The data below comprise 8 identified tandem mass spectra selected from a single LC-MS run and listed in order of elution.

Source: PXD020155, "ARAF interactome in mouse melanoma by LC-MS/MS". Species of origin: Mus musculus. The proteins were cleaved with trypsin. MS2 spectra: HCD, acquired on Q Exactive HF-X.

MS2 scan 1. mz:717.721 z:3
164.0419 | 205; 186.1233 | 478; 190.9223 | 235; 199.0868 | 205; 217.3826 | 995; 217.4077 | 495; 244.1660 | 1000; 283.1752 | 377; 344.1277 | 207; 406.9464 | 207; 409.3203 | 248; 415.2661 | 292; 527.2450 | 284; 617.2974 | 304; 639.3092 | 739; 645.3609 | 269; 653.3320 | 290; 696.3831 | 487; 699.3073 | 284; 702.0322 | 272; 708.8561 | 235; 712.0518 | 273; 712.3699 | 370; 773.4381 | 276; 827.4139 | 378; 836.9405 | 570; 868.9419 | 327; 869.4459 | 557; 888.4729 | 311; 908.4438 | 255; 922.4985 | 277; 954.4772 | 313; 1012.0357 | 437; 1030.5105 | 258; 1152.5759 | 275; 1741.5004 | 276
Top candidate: KTGKPM(+15.99)INLYTDKDTGKPK [90%]
Matched intensity: 41%
Protein match: TAF15 RNA polymerase II, TATA box binding protein (TBP)-associated factor (Taf15, Q8BQ46)
Residues: 263-281
Taxon: Mus musculus
Measured neutral mass: 2150.141 Da
Peak annotations: 244.17 y(2); 283.18 internal GKP; 415.27 b(4); 645.36 y(6); 696.38 parent-CH4SO(3+); 712.05 parent-NH3(3+); 773.44 y(7); 836.94 y(15)-CH4SO(2+); 868.94 y(15)(2+); 869.45 b(8)-NH3; 888.47 y(8); 1012.04 y(18)(2+); 1152.58 y(10)

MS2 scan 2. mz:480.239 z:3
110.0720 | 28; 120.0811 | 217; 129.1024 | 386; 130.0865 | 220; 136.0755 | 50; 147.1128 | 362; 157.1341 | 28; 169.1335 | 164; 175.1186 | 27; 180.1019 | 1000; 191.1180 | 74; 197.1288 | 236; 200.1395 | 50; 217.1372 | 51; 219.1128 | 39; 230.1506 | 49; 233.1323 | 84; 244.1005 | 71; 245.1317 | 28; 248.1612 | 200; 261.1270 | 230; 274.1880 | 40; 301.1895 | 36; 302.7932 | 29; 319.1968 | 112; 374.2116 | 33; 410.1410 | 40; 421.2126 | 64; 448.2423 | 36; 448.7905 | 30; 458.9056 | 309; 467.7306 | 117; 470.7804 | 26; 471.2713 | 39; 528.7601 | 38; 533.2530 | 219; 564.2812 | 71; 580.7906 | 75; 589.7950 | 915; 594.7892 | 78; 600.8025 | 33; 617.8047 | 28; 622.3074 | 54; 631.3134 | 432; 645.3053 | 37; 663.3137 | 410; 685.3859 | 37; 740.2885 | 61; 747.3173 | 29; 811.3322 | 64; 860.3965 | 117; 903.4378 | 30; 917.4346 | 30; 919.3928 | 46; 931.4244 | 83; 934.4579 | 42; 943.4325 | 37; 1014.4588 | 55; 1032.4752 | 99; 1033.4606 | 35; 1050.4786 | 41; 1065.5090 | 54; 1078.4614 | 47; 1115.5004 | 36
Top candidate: LM(+15.99)LMSRNEEATK [99%]
Matched intensity: 60%
Protein match: RNA-binding protein FXR1 (Fxr1, Q61584)
Residues: 196-207
Taxon: Mus musculus
Measured neutral mass: 1437.695 Da
Peak annotations: 129.10 y(1)-H2O; 130.09 y(1)-NH3; 147.11 y(1); 197.13 b(2)-CH4SO; 217.14 internal LM-CO; 230.15 y(2)-H2O; 233.13 a(2); 245.13 internal LM; 248.16 y(2); 261.13 b(2); 301.19 y(3)-H2O; 319.20 y(3); 374.21 b(3); 448.24 y(4); 458.91 parent-CH4SO(3+); 467.73 y(8)(2+); 533.25 y(9)(2+); 580.79 y(10)-H2O(2+); 589.80 y(10)(2+); 631.31 y(11)-CH4SO(2+); 663.31 y(11)(2+); 917.43 y(8)-NH3; 934.46 y(8); 1065.51 y(9)

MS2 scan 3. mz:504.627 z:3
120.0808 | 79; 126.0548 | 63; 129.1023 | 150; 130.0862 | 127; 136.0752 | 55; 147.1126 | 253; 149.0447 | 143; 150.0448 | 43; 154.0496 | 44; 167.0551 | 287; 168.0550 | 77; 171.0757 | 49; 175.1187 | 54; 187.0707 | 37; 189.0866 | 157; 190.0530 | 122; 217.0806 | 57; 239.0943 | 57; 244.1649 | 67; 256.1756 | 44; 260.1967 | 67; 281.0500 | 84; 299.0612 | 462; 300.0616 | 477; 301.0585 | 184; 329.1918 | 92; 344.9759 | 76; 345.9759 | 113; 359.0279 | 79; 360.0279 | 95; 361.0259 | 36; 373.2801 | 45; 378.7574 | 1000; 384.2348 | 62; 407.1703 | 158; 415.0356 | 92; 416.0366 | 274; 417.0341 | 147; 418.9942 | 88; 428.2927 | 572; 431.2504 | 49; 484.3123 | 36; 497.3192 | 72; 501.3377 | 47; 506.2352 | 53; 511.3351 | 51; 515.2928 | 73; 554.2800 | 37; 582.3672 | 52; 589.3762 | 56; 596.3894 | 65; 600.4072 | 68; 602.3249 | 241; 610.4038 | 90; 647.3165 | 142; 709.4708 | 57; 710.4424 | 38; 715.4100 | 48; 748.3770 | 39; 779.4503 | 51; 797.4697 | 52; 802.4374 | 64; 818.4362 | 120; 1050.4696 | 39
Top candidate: LRLQAQSLSSVGPR [90%]
Matched intensity: 11%
Protein match: U4/U6.U5 tri-snRNP-associated protein 1 (Sart1, Q9Z315)
Residues: 372-385
Taxon: Mus musculus
Measured neutral mass: 1510.859 Da
Peak annotations: 175.12 y(1); 256.18 b(4)(2+); 329.19 y(3); 511.34 b(4); 515.29 y(5); 582.37 b(5); 602.32 y(6); 710.44 b(6); 715.41 y(7); 779.45 b(7)-H2O; 797.47 b(7); 802.44 y(8)

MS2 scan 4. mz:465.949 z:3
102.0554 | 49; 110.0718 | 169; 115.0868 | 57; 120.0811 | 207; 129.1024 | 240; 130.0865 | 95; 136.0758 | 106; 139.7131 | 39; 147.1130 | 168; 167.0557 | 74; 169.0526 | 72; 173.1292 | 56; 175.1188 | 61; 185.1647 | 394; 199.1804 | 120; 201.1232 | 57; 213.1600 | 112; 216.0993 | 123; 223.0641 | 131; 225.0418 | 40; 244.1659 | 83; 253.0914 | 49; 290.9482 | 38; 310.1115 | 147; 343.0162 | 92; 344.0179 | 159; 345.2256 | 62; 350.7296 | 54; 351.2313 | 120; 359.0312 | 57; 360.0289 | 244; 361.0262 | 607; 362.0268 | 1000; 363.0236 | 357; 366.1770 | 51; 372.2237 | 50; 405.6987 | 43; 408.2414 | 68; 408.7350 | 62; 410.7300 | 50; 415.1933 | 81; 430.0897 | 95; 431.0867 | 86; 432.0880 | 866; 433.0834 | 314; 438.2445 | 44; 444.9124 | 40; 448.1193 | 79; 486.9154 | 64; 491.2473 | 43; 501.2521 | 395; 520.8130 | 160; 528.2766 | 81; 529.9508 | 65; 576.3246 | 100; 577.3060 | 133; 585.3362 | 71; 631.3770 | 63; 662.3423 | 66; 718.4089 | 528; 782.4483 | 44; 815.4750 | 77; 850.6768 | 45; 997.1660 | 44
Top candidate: KEKAQLLVNPQK [90%]
Matched intensity: 7%
Protein match: Origin recognition complex subunit 2 (Orc2, Q60862)
Residues: 37-48
Taxon: Mus musculus
Measured neutral mass: 1394.825 Da
Peak annotations: 102.06 imm E; 129.10 y(1)-H2O; 130.09 y(1)-NH3; 147.11 y(1); 372.22 y(3); 585.34 b(5)

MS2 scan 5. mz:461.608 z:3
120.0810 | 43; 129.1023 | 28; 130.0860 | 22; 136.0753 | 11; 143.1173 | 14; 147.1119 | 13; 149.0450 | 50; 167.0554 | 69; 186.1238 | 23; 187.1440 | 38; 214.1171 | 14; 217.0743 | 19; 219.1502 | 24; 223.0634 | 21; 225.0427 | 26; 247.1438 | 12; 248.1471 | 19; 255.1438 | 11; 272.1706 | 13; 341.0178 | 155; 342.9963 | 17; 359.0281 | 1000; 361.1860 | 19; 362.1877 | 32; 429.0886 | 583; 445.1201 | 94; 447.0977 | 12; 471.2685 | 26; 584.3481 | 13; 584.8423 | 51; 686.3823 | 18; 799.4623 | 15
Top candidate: TISRIDLLAQPR [90%]
Matched intensity: 7%
Protein match: Centrosomal protein of 170 kDa (Cep170, Q6A065)
Residues: 1133-1144
Taxon: Mus musculus
Measured neutral mass: 1381.802 Da
Peak annotations: 187.14 a(2); 255.14 y(2)-NH3; 272.17 y(2); 471.27 y(4); 584.35 y(5); 584.84 y(10)(2+); 686.38 b(6); 799.46 b(7)

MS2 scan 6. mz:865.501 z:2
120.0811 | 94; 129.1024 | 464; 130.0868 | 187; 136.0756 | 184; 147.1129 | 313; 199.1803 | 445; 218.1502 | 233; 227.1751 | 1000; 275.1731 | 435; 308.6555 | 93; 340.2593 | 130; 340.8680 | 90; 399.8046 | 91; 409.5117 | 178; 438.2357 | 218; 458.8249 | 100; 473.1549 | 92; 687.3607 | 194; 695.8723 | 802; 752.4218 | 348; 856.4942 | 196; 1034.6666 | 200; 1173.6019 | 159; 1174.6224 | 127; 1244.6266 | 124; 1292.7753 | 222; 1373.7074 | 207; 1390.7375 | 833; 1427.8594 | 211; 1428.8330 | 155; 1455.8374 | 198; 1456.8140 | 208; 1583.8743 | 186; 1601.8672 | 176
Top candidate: LLIPVRTIQNSGYGAK [90%]
Matched intensity: 79%
Protein match: E3 ubiquitin-protein ligase MYCBP2 (Mycbp2, Q7TPH6)
Residues: 2064-2079
Taxon: Mus musculus
Measured neutral mass: 1728.987 Da
Peak annotations: 129.10 y(1)-H2O; 130.09 y(1)-NH3; 136.08 imm Y; 147.11 y(1); 199.18 a(2); 218.15 y(2); 227.18 b(2); 275.17 y(3); 340.26 b(3); 438.24 y(4); 687.36 y(13)-NH3(2+); 695.87 y(13)(2+); 752.42 y(14)(2+); 856.49 parent-H2O(2+); 1034.67 b(9); 1292.78 b(12); 1373.71 y(13)-NH3; 1390.74 y(13); 1455.84 b(13); 1583.87 b(15)

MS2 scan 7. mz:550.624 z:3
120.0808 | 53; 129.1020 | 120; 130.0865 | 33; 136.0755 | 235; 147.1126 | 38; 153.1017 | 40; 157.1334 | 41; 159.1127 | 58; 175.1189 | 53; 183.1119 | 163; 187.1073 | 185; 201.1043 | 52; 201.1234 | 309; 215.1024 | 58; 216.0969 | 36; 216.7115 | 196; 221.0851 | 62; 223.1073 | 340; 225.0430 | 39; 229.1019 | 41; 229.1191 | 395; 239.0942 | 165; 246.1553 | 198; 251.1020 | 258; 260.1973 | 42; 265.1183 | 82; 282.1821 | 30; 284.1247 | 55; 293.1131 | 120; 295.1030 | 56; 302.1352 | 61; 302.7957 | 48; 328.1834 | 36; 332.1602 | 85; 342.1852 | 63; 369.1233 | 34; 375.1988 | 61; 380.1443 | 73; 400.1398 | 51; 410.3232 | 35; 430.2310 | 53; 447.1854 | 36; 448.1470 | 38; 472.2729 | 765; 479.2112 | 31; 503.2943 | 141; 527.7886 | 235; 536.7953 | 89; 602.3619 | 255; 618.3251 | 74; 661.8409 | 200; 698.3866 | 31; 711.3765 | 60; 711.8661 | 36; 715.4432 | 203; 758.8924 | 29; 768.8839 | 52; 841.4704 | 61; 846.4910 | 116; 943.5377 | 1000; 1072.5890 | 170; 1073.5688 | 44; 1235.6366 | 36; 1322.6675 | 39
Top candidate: LDVSYEPMIVKEAR [99%]
Matched intensity: 79%
Protein match: E3 ubiquitin-protein ligase MYCBP2 (Mycbp2, Q7TPH6)
Residues: 2351-2364
Taxon: Mus musculus
Measured neutral mass: 1648.850 Da
Peak annotations: 136.08 imm Y; 159.11 internal VS-CO; 175.12 y(1); 187.11 internal VS; 201.10 internal PM-CO; 201.12 a(2); 215.10 internal DV; 223.11 internal SY-CO; 229.10 internal PM; 229.12 b(2); 246.16 y(2); 251.10 internal SY; 265.12 internal YE-CO; 284.12 internal DVS-H2O; 293.11 internal YE; 302.14 internal DVS; 328.18 b(3); 342.19 internal PMI; 375.20 y(3); 380.14 internal SYE; 472.27 y(8)(2+); 479.21 internal VSYE; 503.29 y(4); 527.79 y(9)-H2O(2+); 536.80 y(9)(2+); 602.36 y(5); 618.33 y(10)(2+); 661.84 y(11)(2+); 698.39 internal PMIVKE; 711.38 y(12)(2+); 715.44 y(6); 768.88 y(13)(2+); 846.49 y(7); 943.54 y(8); 1072.59 y(9); 1235.64 y(10); 1322.67 y(11)

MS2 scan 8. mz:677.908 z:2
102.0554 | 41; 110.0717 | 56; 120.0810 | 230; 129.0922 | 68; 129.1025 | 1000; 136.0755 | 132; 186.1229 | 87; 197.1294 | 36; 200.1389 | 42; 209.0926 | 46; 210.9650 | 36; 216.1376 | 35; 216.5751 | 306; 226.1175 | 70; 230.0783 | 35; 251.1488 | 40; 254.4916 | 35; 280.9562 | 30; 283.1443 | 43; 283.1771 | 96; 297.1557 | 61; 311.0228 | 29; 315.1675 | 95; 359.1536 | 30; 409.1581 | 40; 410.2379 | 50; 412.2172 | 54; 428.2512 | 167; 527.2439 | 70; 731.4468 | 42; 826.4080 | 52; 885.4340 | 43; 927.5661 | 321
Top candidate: DAKIPVAGPFLVK [90%]
Matched intensity: 58%
Protein match: Insulin-like growth factor 2 mRNA-binding protein 3 (Igf2bp3, Q9CPN8)
Residues: 24-36
Taxon: Mus musculus
Measured neutral mass: 1353.801 Da
Peak annotations: 120.08 imm F; 129.10 y(1)-H2O; 226.12 internal AGP; 297.16 b(3)-H2O; 315.17 b(3); 410.24 b(4)-H2O; 428.25 b(4); 731.45 y(7); 927.57 y(9)